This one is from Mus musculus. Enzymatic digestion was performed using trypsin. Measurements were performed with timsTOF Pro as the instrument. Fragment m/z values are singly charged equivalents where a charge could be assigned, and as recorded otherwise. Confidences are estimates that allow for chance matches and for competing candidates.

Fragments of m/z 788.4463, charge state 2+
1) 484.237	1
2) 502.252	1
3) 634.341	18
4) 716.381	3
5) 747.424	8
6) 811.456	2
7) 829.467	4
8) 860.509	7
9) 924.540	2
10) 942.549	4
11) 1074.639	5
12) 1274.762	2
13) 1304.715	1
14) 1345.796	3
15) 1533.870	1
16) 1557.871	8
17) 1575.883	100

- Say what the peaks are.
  {"484.237": "b_5-H2O", "502.252": "b_5", "634.341": "y_5", "716.381": "b_6", "747.424": "y_6", "811.456": "b_7-H2O", "829.467": "b_7", "860.509": "y_7", "924.540": "b_8-H2O", "942.549": "b_8", "1074.639": "y_8", "1274.762": "y_10", "1304.715": "b_11", "1345.796": "y_11", "1575.883": "precursor"}

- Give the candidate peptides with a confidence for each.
  ETASLK[+86.0368]LLPHQPR (0.90)

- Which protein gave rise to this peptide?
  Na(+)/H(+) exchange regulatory cofactor NHE-RF3 (Pdzk1, Q9JIL4), residues 230 to 242.

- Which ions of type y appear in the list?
  y5, y6, y7, y8, y10 and y11.